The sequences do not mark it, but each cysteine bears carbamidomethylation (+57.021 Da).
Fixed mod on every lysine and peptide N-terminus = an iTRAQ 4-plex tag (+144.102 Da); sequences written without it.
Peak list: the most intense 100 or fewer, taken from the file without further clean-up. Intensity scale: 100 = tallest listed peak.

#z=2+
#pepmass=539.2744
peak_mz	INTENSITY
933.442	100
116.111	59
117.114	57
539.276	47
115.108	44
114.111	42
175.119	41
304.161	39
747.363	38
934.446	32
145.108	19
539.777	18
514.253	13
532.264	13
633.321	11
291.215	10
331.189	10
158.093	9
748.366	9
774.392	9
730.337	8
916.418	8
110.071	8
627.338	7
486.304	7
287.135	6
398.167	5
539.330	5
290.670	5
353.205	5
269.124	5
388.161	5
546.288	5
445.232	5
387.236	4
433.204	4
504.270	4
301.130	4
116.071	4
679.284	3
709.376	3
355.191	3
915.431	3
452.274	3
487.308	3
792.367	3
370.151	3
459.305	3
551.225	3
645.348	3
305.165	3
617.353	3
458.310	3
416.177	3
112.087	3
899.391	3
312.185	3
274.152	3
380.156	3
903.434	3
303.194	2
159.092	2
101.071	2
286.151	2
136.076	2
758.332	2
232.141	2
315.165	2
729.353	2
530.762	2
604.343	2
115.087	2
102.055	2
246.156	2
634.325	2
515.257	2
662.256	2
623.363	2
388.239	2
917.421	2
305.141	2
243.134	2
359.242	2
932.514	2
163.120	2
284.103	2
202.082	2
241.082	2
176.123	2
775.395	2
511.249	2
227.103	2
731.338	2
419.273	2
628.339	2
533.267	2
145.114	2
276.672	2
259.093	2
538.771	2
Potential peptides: {"WNSIEER": "99%"}
Modified residues: only the fixed ones; Formula: C44[13C]3H72N13[15N]O15; Bond coverage: 6 of 6; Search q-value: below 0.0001; Taxon: Mus musculus; Residues whose order the peaks leave open: none
Explained peaks:
reporter 116.111
reporter 117.114
prec++ 539.276
reporter 115.108
reporter 114.111
y1 175.119
y2 304.161
y6 747.363
whole tag 145.108
prec++ 13C 539.777
b3-H2O 514.253
b3 532.264
y5 633.321
b1 331.189
y1-NH3 158.093
y6 13C 748.366
b5 774.392
y6-NH3 730.337
b4-H2O 627.338
y2-NH3 287.135
y4 546.288
b2 445.232
y3 433.204
a3 504.270
b4 645.348
y2 13C 305.165
a4 617.353
y3-NH3 416.177
Imm-R-NH3 112.087
b6 903.434
a1 303.194
Imm-W 159.092
y2-H2O 286.151
int. NSI 315.165
y6-H2O 729.353
prec-NH3++ 530.762
Imm-E 102.055
y5 13C 634.325
b3-H2O 13C 515.257
int. IE 243.134
int. NS 202.082
int. EE-H2O 241.082
y1 13C 176.123
b5 13C 775.395
y6-NH3 13C 731.338
b4-H2O 13C 628.339
b3 13C 533.267
int. EE 259.093

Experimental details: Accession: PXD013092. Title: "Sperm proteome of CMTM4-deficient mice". In terms of species, the sample is from Mus musculus. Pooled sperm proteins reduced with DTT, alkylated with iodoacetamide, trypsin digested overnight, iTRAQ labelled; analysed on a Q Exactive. Recorded for this sample: material: sperm; itraq mix: Cmtm4 knockout and wild type. The proteins had been digested by trypsin. The spectra were recorded on Q Exactive.